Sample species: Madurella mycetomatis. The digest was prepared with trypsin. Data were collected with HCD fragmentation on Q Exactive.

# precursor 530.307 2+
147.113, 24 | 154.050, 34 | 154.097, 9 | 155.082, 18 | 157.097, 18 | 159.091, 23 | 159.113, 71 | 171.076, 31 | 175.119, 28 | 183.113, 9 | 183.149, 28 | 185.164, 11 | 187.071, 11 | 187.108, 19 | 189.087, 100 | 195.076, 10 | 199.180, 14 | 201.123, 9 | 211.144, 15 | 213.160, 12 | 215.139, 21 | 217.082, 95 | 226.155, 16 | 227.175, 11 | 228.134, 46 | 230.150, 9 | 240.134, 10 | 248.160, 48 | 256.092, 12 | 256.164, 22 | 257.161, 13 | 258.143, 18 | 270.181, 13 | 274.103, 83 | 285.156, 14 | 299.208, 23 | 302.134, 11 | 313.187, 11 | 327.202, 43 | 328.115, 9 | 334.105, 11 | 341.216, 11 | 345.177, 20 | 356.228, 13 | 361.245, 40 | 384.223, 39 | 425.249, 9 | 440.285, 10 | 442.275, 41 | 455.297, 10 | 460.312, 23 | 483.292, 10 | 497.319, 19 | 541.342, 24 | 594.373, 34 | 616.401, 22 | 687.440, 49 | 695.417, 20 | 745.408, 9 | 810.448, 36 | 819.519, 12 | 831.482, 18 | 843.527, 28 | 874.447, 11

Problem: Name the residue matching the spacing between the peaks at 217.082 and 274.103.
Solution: Peak-to-peak difference 57.021; matches glycine (G), residue mass 57.021.

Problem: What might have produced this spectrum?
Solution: SEGVAGVVITK
Certainty: 99%

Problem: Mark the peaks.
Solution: 147.11: y(1), 248.16: y(2), 361.25: y(3), 460.31: y(4), 616.40: y(6), 687.44: y(7), 843.53: y(9), 217.08: b(2), 274.10: b(3), 230.15: y(2)-H2O, 256.09: b(3)-H2O, 189.09: a(2), 228.13: int(GVA), 256.16: int(GVV), 285.16: int(GVAG), 327.20: int(VAGV)
Probably co-isolated: SVDAM(+15.99)VPIGR (2+, m/z 530.78): 175.12: y(1), 187.11: b(2), 302.13: b(3), 442.28: y(4), 541.34: y(5), 874.45: y(8)